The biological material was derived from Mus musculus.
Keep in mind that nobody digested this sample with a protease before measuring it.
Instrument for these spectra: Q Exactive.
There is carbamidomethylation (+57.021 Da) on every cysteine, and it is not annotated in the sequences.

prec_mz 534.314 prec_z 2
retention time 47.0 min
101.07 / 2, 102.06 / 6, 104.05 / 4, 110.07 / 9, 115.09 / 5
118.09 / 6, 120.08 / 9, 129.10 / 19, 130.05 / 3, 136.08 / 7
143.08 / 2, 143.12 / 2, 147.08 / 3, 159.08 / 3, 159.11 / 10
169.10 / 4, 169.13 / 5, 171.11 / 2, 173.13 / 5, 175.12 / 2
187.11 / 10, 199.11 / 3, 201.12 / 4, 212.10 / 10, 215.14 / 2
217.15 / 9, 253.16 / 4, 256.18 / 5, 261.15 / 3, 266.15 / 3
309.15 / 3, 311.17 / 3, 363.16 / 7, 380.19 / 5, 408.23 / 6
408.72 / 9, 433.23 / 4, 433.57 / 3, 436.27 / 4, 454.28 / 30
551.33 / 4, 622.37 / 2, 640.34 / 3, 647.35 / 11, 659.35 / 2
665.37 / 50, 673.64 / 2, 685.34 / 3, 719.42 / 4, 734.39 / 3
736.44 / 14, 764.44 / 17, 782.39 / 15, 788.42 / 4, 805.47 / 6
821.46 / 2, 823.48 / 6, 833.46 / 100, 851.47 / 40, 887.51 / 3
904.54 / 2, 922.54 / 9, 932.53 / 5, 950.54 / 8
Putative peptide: RVPTPNVSVV
Confidence: 99%
PTMs: none | Molecular formula: C47H82N14O14 | Theoretical neutral mass: 1066.6135 Da | Intensity explained: 65% | Cleavages seen: 7 of 9 | Order not shown by the fragments: R1-V2, P3-T4
Assigned peaks:
y1	118.09
internal VS-CO	159.11
internal VS-H2O	169.10
internal PT-CO	171.11
internal VS	187.11
internal PT	199.11
internal PN	212.10
y2	217.15
b2	256.18
internal PNV	311.17
b4-H2O	436.27
b4	454.28
b5	551.33
b6-H2O	647.35
b6	665.37
a7	736.44
b7	764.44
a8	823.48
b8-H2O	833.46
b8	851.47
a9	922.54
b9-H2O	932.53
b9	950.54